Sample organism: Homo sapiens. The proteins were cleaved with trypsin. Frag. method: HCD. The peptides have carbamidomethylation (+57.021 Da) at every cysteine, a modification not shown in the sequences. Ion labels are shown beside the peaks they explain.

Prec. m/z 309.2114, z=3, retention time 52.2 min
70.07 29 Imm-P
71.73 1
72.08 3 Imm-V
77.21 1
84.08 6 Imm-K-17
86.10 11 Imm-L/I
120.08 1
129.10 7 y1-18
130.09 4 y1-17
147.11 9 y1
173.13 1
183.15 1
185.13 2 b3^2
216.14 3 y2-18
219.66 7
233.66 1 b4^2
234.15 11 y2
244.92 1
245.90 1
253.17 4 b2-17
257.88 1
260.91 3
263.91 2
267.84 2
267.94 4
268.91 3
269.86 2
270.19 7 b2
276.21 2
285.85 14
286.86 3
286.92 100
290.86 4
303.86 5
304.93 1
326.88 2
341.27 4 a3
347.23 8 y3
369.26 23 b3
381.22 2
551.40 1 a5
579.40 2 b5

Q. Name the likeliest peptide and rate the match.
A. LRVPILSK, probability 0.99

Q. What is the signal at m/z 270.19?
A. m/z 270.19 corresponds to b2, i.e. the first 2 residues (LR), charge 1+.